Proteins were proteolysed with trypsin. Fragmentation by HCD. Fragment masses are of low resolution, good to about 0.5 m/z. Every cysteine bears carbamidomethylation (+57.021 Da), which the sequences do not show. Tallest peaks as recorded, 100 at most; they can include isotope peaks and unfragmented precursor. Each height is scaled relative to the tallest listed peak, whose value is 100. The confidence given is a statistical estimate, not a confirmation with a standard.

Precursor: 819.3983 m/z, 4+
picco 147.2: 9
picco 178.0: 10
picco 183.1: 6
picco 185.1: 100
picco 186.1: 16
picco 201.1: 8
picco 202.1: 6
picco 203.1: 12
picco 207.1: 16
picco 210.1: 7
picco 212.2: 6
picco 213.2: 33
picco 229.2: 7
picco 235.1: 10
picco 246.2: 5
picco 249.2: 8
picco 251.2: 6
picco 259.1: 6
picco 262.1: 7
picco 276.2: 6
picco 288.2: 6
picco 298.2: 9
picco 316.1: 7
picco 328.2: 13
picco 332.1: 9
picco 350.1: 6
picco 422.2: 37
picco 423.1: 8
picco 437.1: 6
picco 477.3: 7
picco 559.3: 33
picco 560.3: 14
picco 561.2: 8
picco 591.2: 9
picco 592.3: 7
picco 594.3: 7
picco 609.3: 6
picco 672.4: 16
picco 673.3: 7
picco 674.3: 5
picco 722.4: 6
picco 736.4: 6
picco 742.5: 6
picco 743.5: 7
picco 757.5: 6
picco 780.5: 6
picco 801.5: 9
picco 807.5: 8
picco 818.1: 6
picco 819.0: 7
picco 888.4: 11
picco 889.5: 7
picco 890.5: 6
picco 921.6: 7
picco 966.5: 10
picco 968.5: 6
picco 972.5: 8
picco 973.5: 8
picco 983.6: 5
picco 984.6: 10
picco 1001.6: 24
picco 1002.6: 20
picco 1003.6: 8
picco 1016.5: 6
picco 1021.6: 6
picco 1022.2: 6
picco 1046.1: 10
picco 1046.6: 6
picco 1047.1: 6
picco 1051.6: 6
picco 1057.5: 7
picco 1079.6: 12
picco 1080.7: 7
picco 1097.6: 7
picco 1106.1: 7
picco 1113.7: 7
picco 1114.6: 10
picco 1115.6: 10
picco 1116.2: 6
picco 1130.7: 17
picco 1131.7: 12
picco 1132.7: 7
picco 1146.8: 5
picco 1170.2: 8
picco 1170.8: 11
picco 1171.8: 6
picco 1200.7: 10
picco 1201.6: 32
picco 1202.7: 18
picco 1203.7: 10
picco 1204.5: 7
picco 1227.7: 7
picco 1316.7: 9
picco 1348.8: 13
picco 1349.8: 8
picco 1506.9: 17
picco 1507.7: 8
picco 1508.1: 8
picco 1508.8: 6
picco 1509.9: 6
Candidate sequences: {"VLDSFSNGVQHLDDLKGTFAELSELHCDK": "99%"}
Elemental formula: C142H220N38O49S; Calculated monoisotopic mass: 3273.5612 Da; Precursor mass error: +0.9 ppm; Bond coverage: 16 of 28; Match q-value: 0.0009; Measured neutral mass: 3273.564 Da; Order not fixed by the main ion series: V1-L2, S4-Q10, L12-K16, G17-T18
Annotation:
147.2	y1+
185.1	a2+
213.2	b2+
262.1	y2+
328.2	b3+
422.2	y3+
423.1	y3+ M+1
559.3	y4+
560.3	y4+ M+1
672.4	y5+
673.3	y5+ M+1
801.5	y6+
888.4	y7+
889.5	y7+ M+1
983.6	y8-H2O+
984.6	y8-NH3+
1001.6	y8+
1046.1	y18++
1114.6	y19++
1130.7	y9+
1131.7	y9+ M+1
1201.6	y10+
1202.7	y10+ M+1
1348.8	y11+
1506.9	y13+
1507.7	y13+ M+1